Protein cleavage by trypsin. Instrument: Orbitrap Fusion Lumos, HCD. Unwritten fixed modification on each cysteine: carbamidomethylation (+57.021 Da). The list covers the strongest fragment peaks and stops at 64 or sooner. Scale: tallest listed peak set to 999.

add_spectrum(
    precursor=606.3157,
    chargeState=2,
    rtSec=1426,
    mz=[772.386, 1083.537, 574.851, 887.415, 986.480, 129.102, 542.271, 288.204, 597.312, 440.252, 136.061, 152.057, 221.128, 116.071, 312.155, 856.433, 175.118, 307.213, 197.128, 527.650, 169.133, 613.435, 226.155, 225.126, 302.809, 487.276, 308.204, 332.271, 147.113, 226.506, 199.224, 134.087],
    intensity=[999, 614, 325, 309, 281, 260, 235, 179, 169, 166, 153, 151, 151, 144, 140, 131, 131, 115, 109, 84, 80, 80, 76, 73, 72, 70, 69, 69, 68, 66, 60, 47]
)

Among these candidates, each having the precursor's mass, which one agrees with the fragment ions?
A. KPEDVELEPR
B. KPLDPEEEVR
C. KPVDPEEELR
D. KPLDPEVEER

Pick C, KPVDPEEELR. The b and y ions that match come to 5 for A, 5 for B, 9 for C and 5 for D.

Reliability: 99%
Peaks accounted for: y6 772.386, y9 1083.537, y7 887.415, y8 986.480, y9^2 542.271, y2 288.204, prec-18^2 597.312, b4 440.252, internal PVD 312.155, y1 175.118, b3-18 307.213, internal PV 197.128, internal PV-28 169.133, b2 226.155